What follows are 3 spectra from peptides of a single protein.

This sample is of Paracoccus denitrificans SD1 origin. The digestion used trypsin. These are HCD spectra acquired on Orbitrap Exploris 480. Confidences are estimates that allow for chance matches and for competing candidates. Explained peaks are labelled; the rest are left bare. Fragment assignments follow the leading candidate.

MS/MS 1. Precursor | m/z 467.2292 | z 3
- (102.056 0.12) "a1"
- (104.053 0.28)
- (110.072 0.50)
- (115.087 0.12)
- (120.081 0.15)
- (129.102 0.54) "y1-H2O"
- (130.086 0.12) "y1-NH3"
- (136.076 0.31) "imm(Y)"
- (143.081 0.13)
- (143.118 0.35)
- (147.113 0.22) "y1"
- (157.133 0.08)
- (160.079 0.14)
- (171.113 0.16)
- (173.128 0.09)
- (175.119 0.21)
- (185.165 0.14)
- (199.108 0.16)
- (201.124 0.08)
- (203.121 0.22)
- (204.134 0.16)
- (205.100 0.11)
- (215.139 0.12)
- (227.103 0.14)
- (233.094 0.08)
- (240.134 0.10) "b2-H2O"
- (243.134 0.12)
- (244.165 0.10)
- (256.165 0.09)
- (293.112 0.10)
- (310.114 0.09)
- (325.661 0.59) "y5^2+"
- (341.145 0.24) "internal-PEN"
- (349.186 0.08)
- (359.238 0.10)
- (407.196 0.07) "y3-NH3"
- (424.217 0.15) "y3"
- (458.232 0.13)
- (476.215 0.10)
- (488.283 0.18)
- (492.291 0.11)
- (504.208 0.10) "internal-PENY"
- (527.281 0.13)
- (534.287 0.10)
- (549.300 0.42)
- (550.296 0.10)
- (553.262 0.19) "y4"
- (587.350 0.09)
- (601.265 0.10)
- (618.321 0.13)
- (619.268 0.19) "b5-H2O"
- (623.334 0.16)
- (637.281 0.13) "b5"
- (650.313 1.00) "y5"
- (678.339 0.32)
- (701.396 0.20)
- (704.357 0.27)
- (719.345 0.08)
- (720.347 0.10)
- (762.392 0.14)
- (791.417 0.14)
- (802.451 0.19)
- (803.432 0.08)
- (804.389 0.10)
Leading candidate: EKYESLPENYK
Posterior probability: 0.99
Likely interfering peptide: MTNVELAR, 2+, precursor 467.24. Ions: 175.12 -> y1, 233.09 -> b2, 359.24 -> y3, 488.28 -> y4, 587.35 -> y5, 701.40 -> y6

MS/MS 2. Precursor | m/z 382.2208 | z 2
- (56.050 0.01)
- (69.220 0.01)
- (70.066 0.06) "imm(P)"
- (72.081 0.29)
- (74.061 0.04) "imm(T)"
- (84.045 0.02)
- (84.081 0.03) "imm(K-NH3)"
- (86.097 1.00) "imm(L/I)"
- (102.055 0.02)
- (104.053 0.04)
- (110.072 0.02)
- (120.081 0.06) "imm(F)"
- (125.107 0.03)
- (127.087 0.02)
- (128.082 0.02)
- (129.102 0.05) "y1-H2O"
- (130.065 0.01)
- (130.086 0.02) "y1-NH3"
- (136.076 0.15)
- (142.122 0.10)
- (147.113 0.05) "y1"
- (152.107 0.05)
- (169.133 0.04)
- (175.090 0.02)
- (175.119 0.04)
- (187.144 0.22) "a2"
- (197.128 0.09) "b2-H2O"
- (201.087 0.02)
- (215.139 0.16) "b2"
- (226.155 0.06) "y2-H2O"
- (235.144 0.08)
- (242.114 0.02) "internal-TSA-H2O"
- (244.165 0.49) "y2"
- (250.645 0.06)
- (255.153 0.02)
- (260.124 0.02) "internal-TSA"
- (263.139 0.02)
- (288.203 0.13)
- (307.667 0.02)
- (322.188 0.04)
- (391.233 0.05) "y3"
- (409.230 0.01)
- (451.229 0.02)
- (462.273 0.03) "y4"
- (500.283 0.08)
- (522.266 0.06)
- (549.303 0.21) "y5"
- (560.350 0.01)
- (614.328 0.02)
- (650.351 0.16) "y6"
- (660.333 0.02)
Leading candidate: LTSAFPK
Posterior probability: 0.99

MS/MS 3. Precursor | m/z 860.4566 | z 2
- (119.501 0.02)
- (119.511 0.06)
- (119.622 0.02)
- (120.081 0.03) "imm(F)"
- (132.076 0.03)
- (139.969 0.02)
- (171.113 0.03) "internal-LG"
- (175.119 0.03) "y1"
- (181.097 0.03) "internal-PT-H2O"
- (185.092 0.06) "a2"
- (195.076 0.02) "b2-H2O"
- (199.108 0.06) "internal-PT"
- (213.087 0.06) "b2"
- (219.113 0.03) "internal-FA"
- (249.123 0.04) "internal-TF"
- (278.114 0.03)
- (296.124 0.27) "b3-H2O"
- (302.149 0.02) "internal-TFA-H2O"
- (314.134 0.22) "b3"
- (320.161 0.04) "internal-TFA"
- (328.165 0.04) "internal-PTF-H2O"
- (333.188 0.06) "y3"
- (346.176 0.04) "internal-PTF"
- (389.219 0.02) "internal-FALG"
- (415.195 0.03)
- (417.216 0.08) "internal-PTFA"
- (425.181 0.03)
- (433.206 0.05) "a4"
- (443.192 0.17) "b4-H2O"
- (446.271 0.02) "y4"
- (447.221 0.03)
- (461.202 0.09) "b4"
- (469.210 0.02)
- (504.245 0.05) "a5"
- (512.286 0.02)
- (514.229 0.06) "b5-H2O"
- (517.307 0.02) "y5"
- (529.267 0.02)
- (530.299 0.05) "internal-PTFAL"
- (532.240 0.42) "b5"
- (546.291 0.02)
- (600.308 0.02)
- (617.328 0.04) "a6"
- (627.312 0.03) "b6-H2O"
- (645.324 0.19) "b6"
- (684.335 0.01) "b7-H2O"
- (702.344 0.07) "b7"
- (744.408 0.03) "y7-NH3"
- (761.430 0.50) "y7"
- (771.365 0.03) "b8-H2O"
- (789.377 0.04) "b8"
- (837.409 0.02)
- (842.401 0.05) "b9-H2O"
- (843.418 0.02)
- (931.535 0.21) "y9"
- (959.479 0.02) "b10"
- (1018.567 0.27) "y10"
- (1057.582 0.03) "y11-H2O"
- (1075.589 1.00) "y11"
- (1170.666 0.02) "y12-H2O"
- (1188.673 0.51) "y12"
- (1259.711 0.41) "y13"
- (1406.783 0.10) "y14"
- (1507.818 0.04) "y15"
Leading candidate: DPTFALGSAVPFALSAR
Posterior probability: 0.99

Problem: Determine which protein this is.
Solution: TRAP dicarboxylate transporter-DctP subunit (Pden_1563, A1B2B9).

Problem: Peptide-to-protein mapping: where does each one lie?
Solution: LTSAFPK (45-51), DPTFALGSAVPFALSAR (114-130), EKYESLPENYK (261-271).

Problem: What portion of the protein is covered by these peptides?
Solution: Of 374 residues, they cover 35 (9%).